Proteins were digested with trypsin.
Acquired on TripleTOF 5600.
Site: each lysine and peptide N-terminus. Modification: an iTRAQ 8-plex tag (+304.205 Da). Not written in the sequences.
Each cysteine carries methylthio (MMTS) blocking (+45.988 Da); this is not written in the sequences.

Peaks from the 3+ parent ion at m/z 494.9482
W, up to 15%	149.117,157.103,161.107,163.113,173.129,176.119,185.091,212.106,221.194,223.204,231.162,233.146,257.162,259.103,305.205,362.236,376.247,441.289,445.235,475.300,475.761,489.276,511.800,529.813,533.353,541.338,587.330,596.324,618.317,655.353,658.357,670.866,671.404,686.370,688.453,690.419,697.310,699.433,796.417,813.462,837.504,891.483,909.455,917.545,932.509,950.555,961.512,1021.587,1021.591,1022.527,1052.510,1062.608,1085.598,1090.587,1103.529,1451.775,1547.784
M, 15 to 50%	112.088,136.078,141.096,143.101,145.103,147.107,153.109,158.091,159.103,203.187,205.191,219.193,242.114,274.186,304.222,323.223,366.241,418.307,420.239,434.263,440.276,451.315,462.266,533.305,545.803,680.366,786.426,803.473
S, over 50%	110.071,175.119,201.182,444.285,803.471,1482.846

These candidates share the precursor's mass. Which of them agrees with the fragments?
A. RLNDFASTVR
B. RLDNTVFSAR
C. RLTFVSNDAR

Option A: RLNDFASTVR. The counts of b and y ions that match are 12 for A, 6 for B and 4 for C.

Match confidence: 99%
Peak identities: 803.471 = b4; 1482.846 = prec; 175.119 = y1; 680.366 = y6; 533.305 = y5; 112.088 = imm R-17; 158.091 = y1-17; 462.266 = y4; 545.803 = b7-18^2+; 786.426 = b4-17; 274.186 = y2; 257.162 = y2-17; 596.324 = b8-18^2+; 445.235 = y4-17; 909.455 = y8; 231.162 = b1^2+; 489.276 = prec-17^3+; 688.453 = b3; 671.404 = b3-17; 1021.587 = b6; 950.555 = b5; 1022.527 = y9; 1090.587 = b7-18; 932.509 = b5-18